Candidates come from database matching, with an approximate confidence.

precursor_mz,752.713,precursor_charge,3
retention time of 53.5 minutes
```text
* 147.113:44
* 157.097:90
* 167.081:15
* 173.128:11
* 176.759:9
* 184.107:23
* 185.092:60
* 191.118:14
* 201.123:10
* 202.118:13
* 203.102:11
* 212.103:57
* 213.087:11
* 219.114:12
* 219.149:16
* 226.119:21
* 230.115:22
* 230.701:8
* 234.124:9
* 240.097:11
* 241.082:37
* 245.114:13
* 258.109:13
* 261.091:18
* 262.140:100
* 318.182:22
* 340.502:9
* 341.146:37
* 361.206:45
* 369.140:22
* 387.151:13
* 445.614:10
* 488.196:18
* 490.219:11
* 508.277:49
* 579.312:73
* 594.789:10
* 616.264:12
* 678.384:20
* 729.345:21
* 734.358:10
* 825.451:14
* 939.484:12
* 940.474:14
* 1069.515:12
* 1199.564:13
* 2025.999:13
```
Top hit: (cam)-ATEEQLKTVMENFVAFVDK
Confidence: favoured
Ion assignments: y1 +K 147.113, y2 +D 262.140, y3 +V 361.206, y4 +F 508.277, y5 +A 579.312, y6 +V 678.384, y7 +F 825.451, y8 +N 939.484, y10 +ME 1199.564, b2 +(cam)-AT 230.115, b4 +EE 488.196, b5 +Q 616.264, b6 +L 729.345, b10++ 594.789, y2-NH3 245.114, b2-H2O 212.103, b3-H2O 341.146, b8-H2O 940.474, a2 202.118, internal TV-CO 173.128, internal AF-CO 191.118, internal TV 201.123, internal AF 219.114, internal EQ-H2O 240.097, internal EQ 258.109, internal ME 261.091, internal FVA 318.182, internal EEQ-H2O 369.140, internal EEQ 387.151

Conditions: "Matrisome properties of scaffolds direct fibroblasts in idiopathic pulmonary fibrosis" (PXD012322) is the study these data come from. Organism of origin: Homo sapiens. The proteins had been digested by trypsin. Acquisition details: instrument Q Exactive, fragmentation HCD.